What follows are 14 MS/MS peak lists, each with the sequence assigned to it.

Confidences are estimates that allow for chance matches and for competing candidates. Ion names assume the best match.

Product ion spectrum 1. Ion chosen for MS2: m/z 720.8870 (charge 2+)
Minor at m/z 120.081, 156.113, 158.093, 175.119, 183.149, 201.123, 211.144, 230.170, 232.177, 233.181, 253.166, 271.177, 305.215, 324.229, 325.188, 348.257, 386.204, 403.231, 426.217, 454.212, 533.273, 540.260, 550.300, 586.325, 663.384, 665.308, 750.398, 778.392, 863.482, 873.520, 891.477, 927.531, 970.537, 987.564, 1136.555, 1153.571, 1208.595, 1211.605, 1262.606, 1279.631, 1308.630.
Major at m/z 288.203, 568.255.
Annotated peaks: 175.119 y1+; 288.203 y2+; 403.231 y3+; 550.300 y4+; 663.384 y5+; 873.520 y7+; 987.564 y8+; 454.212 b1+; 568.255 b2+; 665.308 b3+; 778.392 b4+; 891.477 b5+; 1153.571 b7+; 158.093 y1-NH3+; 271.177 y2-NH3+; 386.204 y3-NH3+; 533.273 y4-NH3+; 970.537 y8-NH3+; 1136.555 b7-NH3+; 426.217 a1+; 540.260 a2+; 750.398 a4+; 863.482 a5+; 183.149 PL-CO internal; 211.144 PL internal; 324.229 PLL internal; 325.188 NPL internal; 586.325 PLLFD internal; 120.081 immonium F; 305.215 intact tag
First choice: [+304.2071]-C[+45.9877]NPLLFDLR, 0.90

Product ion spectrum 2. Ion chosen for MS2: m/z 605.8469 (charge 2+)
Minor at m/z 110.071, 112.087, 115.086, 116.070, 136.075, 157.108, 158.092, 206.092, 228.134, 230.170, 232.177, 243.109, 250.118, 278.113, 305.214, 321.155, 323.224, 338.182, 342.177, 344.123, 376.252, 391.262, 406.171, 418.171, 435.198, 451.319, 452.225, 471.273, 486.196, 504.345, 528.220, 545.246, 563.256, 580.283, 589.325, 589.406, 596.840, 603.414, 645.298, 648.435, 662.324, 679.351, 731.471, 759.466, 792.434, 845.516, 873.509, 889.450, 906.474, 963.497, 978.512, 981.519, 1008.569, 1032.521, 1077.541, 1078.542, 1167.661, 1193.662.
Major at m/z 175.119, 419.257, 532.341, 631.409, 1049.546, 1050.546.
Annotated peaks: 175.119 y1+; 338.182 y2+; 452.225 y3+; 580.283 y4+; 679.351 y5+; 792.434 y6+; 419.257 b1+; 532.341 b2+; 631.409 b3+; 759.466 b4+; 873.509 b5+; 157.108 y1-H2O+; 158.092 y1-NH3+; 321.155 y2-NH3+; 435.198 y3-NH3+; 563.256 y4-NH3+; 662.324 y5-NH3+; 391.262 a1+; 504.345 a2+; 603.414 a3+; 731.471 a4+; 845.516 a5+; 596.840 precursor-H2O++; 228.134 VQ internal; 243.109 QN internal; 250.118 NY-CO internal; 278.113 NY internal; 342.177 VQN internal; 406.171 QNY internal; 112.087 immonium R-NH3; 136.075 immonium Y; 305.214 intact tag
First choice: [TMTpro]-NIVQNYR, 0.99
Bond coverage: 6 of 6

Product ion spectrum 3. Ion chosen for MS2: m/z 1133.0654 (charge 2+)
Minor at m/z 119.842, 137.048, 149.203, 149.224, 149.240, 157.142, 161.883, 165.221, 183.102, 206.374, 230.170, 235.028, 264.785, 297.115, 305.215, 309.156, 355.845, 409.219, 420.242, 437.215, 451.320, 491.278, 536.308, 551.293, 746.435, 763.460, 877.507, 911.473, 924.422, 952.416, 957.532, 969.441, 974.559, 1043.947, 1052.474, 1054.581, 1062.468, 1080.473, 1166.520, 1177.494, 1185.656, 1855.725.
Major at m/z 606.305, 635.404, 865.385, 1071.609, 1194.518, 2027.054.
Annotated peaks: 451.320 y1+; 635.404 y3+; 763.460 y4+; 877.507 y5+; 974.559 y6+; 1071.609 y7+; 1185.656 y8+; 420.242 b1+; 491.278 b2+; 606.305 b3+; 865.385 b6+; 952.416 b7+; 1080.473 b8+; 1194.518 b9+; 746.435 y4-NH3+; 957.532 y6-NH3+; 1054.581 y7-NH3+; 1062.468 b8-H2O+; 1177.494 b9-NH3+; 924.422 a7+; 1052.474 a8+; 1166.520 a9+; 309.156 NPP internal; 437.215 QNPP internal; 305.215 intact tag
First choice: [TMTpro]-DADSGDSQNPPNQPSK[TMTpro], 0.99
Bond coverage: 12 of 15

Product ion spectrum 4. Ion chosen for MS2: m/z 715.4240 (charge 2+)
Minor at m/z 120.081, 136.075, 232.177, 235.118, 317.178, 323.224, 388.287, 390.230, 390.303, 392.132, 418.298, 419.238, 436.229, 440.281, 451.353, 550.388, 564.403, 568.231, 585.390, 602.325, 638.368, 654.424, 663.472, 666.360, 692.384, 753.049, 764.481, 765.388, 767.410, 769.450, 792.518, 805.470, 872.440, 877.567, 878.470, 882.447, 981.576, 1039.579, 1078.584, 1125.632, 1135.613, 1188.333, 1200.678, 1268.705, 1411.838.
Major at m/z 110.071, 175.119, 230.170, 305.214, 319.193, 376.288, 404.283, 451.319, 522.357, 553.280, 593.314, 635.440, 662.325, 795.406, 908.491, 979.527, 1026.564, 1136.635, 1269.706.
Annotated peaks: 451.319 y1+; 522.357 y2+; 635.440 y3+; 764.481 y4+; 877.567 y5+; 1026.564 y6+; 404.283 b1+; 553.280 b2+; 666.360 b3+; 795.406 b4+; 908.491 b5+; 979.527 b6+; 376.288 a1+; 638.368 a3+; 767.410 a4+; 392.132 C[+45.9877]LE internal; 305.214 intact tag
First choice: [+304.2071]-VC[+45.9877]LELAK[+304.2071], 0.90

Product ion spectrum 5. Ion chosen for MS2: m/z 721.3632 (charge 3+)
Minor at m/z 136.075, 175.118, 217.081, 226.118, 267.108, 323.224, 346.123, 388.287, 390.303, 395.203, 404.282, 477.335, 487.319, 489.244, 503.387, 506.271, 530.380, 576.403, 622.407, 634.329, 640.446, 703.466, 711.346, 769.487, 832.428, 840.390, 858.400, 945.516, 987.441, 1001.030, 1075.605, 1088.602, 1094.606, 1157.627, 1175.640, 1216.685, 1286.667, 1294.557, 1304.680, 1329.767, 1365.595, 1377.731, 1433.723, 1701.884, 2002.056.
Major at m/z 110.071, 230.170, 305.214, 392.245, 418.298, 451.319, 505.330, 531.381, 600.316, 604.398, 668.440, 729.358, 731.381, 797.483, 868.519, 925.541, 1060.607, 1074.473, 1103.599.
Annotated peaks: 451.319 y1+; 600.316 y2+; 729.358 y3+; 858.400 y4+; 987.441 y5+; 1074.473 y6+; 1294.557 y8+; 1365.595 y9+; 418.298 b1+; 531.381 b2+; 668.440 b3+; 797.483 b4+; 868.519 b5+; 925.541 b6+; 1088.602 b7+; 1175.640 b8+; 1304.680 b9+; 1433.723 b10+; 711.346 y3-H2O+; 840.390 y4-H2O+; 1157.627 b8-H2O+; 1286.667 b9-H2O+; 390.303 a1+; 503.387 a2+; 640.446 a3+; 769.487 a4+; 1060.607 a7+; 217.081 SE internal; 267.108 HE internal; 346.123 SEE internal; 110.071 immonium H; 136.075 immonium Y; 305.214 intact tag
First choice: [+304.2071]-IIHEAGYSEEEC[+45.9877]K[+304.2071], 0.90

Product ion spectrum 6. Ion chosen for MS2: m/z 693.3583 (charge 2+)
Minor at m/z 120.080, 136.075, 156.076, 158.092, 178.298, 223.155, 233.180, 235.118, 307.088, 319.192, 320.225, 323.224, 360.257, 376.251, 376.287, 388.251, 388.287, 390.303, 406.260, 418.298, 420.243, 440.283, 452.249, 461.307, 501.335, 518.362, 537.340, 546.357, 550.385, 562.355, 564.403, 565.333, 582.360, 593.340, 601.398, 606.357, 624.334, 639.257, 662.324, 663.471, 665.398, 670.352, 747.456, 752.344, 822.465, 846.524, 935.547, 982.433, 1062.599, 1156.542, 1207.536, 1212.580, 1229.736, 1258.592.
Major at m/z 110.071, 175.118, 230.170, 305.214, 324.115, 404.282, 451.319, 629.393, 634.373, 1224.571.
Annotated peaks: 175.118 y1+; 324.115 y2+; 639.257 y5+; 752.344 y6+; 982.433 y8+; 404.282 b1+; 634.373 b3+; 747.456 b4+; 846.524 b5+; 1062.599 b7+; 158.092 y1-NH3+; 307.088 y2-NH3+; 376.287 a1+; 305.214 intact tag
First choice: [+304.2071]-VTEIVTDC[+45.9877]R, 0.90

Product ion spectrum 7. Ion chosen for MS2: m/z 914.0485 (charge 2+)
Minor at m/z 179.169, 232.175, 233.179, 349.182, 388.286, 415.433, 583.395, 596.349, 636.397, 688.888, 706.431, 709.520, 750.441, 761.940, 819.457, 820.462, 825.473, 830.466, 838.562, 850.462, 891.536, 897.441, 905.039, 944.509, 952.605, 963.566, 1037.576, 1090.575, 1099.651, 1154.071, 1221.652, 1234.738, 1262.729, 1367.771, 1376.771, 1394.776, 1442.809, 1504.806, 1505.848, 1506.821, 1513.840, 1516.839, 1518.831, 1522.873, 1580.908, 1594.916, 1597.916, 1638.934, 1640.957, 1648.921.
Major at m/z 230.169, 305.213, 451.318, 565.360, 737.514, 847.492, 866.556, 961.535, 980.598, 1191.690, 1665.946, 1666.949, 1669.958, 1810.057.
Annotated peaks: 451.318 y1+; 565.360 y2+; 636.397 y3+; 750.441 y4+; 847.492 y5+; 961.535 y6+; 1090.575 y7+; 737.514 b1+; 866.556 b2+; 980.598 b3+; 1191.690 b5+; 596.349 b5++; 1262.729 b6+; 1376.771 b7+; 688.888 b7++; 830.466 y5-NH3+; 944.509 y6-NH3+; 963.566 b3-NH3+; 709.520 a1+; 838.562 a2+; 952.605 a3+; 1234.738 a6+; 905.039 precursor-H2O++; 305.213 intact tag
First choice: [TMTpro]-K[TMTpro]ENPNANK[TMTpro], 0.99
Bond coverage: 7 of 7

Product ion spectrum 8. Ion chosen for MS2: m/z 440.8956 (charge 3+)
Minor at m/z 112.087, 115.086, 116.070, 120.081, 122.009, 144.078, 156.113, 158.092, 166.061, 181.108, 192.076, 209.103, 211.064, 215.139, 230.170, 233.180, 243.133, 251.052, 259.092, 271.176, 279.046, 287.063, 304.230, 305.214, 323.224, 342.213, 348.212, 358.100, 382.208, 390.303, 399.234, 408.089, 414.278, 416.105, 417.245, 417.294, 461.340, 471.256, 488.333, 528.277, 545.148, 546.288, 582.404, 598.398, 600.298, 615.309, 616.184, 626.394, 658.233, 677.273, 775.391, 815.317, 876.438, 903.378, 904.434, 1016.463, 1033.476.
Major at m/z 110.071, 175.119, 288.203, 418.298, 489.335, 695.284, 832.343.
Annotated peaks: 175.119 y1+; 288.203 y2+; 417.245 y3+; 546.288 y4+; 695.284 y5+; 832.343 y6+; 903.378 y7+; 418.298 b1+; 489.335 b2+; 626.394 b3+; 775.391 b4+; 904.434 b5+; 1033.476 b6+; 158.092 y1-NH3+; 271.176 y2-NH3+; 399.234 y3-H2O+; 528.277 y4-H2O+; 677.273 y5-H2O+; 815.317 y6-NH3+; 390.303 a1+; 461.340 a2+; 598.398 a3+; 876.438 a5+; 181.108 AH-CO internal; 209.103 AH internal; 215.139 EL-CO internal; 243.133 EL internal; 251.052 C[+45.9877]E-CO internal; 259.092 EE internal; 279.046 C[+45.9877]E internal; 287.063 HC[+45.9877] internal; 358.100 AHC[+45.9877] internal; 408.089 C[+45.9877]EE internal; 416.105 HC[+45.9877]E internal; 545.148 HC[+45.9877]EE internal; 110.071 immonium H; 112.087 immonium R-NH3; 305.214 intact tag
First choice: [+304.2071]-LAHC[+45.9877]EELR, 0.90

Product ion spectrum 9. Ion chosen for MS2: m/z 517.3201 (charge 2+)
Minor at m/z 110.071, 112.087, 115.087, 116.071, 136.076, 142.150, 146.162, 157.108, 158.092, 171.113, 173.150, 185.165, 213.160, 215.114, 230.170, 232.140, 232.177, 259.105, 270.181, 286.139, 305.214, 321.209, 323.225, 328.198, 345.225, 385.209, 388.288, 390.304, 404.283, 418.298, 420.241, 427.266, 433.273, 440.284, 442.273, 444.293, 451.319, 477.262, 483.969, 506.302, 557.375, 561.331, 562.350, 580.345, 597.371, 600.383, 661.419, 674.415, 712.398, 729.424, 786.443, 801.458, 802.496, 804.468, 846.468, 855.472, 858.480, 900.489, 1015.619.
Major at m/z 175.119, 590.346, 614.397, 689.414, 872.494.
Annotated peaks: 175.119 y1+; 232.140 y2+; 345.225 y3+; 444.293 y4+; 557.375 y5+; 614.397 y6+; 420.241 b1+; 477.262 b2+; 590.346 b3+; 689.414 b4+; 802.496 b5+; 157.108 y1-H2O+; 158.092 y1-NH3+; 215.114 y2-NH3+; 328.198 y3-NH3+; 427.266 y4-NH3+; 597.371 y6-NH3+; 562.350 a3+; 661.419 a4+; 171.113 GL internal; 185.165 LV-CO internal; 213.160 LV internal; 270.181 GLV internal; 112.087 immonium R-NH3; 305.214 intact tag
First choice: [TMTpro]-DGLVLGR, 0.99
Bond coverage: 6 of 6

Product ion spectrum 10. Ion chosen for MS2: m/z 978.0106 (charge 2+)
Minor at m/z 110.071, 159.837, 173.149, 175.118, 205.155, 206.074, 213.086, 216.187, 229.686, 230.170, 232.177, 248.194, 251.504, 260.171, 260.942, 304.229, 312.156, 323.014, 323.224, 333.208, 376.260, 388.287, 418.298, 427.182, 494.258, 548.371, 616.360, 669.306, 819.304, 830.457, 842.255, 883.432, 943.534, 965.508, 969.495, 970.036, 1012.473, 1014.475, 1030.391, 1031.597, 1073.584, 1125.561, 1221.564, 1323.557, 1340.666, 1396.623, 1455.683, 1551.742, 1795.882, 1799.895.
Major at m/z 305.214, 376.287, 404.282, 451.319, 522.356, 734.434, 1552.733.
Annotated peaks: 451.319 y1+; 522.356 y2+; 734.434 y4+; 883.432 y5+; 1012.473 y6+; 1125.561 y7+; 1551.742 y11+; 404.282 b1+; 616.360 b3+; 830.457 b5+; 943.534 b6+; 376.287 a1+; 969.495 precursor-NH3++; 213.086 PD internal; 312.156 PDV internal; 427.182 PDVD internal; 669.306 PDVDLE internal; 305.214 intact tag
First choice: [+304.2071]-VPDVDLEC[+45.9877]PDAK[+304.2071], 0.90

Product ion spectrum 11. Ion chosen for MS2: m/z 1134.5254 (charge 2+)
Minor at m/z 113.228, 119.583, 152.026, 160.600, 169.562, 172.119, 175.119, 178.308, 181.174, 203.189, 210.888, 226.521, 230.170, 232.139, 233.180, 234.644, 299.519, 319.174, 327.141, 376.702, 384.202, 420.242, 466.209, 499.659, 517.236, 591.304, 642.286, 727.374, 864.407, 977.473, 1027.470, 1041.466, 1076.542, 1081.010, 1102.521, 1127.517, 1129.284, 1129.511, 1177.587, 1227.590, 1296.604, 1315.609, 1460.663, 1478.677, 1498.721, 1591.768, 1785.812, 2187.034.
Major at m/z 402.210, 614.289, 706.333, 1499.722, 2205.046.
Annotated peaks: 175.119 y1+; 232.139 y2+; 319.174 y3+; 466.209 y4+; 1041.466 y9+; 420.242 b1+; 591.304 b3+; 706.333 b4+; 864.407 b6+; 1027.470 b7+; 1227.590 b9+; 402.210 y4-CH4SO+; 517.236 y5-CH4SO+; 614.289 y6-CH4SO+; 727.374 y7-CH4SO+; 977.473 y9-CH4SO+; 1076.542 y10-CH4SO+; 1177.587 y11-CH4SO+; 1498.721 y14-CH4SO+; 1296.604 b10-H2O+; 1460.663 b11-NH3+; 1785.812 b14-NH3+; 1102.521 precursor-CH4SO++
First choice: [TMTpro]-DNGDGTYTVSYLPDM[Oxidation]SGR, 0.99
Bond coverage: 10 of 17

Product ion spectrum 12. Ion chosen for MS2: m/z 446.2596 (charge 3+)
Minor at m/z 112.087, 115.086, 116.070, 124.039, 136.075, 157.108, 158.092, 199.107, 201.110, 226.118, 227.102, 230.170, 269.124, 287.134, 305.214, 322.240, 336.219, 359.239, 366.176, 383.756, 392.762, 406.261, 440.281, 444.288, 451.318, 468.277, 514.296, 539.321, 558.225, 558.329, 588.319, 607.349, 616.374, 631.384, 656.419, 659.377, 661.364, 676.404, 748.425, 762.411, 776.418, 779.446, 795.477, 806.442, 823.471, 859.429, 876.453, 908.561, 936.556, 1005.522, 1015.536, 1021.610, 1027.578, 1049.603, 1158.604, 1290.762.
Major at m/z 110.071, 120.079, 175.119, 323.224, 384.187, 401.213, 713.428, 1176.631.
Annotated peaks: 175.119 y1+; 401.213 y3+; 201.110 y3++; 514.296 y4+; 661.364 y5+; 762.411 y6+; 876.453 y7+; 676.404 b3+; 823.471 b4+; 936.556 b5+; 157.108 y1-H2O+; 158.092 y1-NH3+; 287.134 y2-NH3+; 384.187 y3-NH3+; 859.429 y7-NH3+; 558.329 b2-NH3+; 659.377 b3-NH3+; 806.442 b4-NH3+; 795.477 a4+; 908.561 a5+; 199.107 PE-CO internal; 227.102 PE internal; 112.087 immonium R-NH3; 120.079 immonium F; 305.214 intact tag
First choice: [TMTpro]-RNTFIPER, 0.99
Bond coverage: 6 of 7

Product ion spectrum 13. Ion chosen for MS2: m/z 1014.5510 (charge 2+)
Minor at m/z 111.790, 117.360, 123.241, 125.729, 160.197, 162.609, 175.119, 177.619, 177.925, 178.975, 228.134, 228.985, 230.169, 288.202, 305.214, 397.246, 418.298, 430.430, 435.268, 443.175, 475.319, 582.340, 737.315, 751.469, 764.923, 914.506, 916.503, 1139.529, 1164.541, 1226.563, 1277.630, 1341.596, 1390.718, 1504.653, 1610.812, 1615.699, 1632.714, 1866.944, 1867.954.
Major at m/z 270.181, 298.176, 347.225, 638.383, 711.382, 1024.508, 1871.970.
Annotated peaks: 175.119 y1+; 288.202 y2+; 914.506 y9+; 1164.541 y11+; 1277.630 y12+; 1390.718 y13+; 1610.812 y15+; 418.298 b1+; 475.319 b2+; 638.383 b3+; 751.469 b4+; 305.214 intact tag
First choice: [+304.2071]-LGYILTC[+45.9877]PSNLGTGLR, 0.90

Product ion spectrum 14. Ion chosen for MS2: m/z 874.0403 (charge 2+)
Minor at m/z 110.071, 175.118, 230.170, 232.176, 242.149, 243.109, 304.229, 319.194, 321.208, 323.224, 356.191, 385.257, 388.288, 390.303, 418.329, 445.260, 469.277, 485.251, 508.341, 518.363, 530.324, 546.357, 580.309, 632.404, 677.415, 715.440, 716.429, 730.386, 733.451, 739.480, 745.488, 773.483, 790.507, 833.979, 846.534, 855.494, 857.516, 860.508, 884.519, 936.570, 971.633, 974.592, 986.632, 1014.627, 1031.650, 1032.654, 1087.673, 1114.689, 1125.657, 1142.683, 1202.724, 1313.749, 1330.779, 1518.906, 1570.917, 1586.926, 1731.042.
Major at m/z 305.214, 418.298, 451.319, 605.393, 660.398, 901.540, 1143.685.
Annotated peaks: 451.319 y1+; 508.341 y2+; 605.393 y3+; 733.451 y4+; 846.534 y5+; 974.592 y6+; 1087.673 y7+; 418.298 b1+; 546.357 b2+; 660.398 b3+; 773.483 b4+; 901.540 b5+; 1014.627 b6+; 1142.683 b7+; 715.440 y4-H2O+; 716.429 y4-NH3+; 884.519 b5-NH3+; 1125.657 b7-NH3+; 390.303 a1+; 518.363 a2+; 632.404 a3+; 745.488 a4+; 986.632 a6+; 1114.689 a7+; 242.149 LQ internal; 243.109 QN internal; 356.191 QNL internal; 469.277 NLQL internal; 305.214 intact tag
First choice: [TMTpro]-LQNLQLQPGK[TMTpro], 0.99
Bond coverage: 9 of 9

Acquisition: In terms of species, the sample is from Mus musculus. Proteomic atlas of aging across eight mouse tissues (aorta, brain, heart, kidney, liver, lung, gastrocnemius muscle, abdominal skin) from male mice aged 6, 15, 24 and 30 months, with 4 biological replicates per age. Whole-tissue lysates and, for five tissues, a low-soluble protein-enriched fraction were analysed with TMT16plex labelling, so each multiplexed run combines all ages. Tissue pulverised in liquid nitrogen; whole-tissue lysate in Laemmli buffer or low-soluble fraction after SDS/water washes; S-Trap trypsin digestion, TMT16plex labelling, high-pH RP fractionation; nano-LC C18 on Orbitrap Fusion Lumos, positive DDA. Digestion protease: trypsin. Acquired on Orbitrap Fusion Lumos.